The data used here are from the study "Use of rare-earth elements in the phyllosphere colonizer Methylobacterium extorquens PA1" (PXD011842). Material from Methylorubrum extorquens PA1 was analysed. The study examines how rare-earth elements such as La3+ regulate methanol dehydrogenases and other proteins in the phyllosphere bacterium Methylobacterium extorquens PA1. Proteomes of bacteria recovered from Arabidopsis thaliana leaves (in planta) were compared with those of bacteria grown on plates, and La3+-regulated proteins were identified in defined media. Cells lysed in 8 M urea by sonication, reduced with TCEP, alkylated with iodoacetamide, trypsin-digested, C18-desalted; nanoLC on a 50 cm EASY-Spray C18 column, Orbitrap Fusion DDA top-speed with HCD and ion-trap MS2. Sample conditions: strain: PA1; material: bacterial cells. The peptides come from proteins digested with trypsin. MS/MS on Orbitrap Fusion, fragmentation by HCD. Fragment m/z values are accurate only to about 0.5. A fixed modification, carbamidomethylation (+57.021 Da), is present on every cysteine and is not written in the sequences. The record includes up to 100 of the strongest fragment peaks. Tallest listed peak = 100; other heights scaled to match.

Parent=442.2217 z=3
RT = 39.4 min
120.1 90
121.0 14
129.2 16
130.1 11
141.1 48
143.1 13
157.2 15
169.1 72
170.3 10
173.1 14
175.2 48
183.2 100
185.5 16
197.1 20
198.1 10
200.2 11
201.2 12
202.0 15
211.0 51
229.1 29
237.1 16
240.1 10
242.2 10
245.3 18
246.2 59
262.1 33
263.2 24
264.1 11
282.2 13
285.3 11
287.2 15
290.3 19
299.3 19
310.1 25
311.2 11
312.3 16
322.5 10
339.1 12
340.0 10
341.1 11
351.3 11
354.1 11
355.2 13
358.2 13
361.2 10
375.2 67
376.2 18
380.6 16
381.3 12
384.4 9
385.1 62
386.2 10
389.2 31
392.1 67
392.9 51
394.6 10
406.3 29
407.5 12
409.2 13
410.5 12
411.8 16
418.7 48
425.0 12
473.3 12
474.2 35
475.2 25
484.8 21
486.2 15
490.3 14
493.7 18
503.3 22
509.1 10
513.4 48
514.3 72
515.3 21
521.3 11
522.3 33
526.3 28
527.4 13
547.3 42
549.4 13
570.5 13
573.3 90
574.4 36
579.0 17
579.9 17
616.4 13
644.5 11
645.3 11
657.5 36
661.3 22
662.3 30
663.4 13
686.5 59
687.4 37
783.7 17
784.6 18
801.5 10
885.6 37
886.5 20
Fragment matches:
141.1  a2
169.1  b2
175.2  y1
282.2  b3
290.3  y2
389.2  y3
418.7  y11+++
493.7  y8++
522.3  y9++
526.3  y4
527.4  y4 iso1
579.0  y10++
657.5  y5
885.6  y7
886.5  y7 iso1
Proposed sequence: APLGTPMMHVDR
Confidence: confident, 99%
Chemical formula: C56H93N17O16S2; Theoretical neutral mass: 1323.6428 Da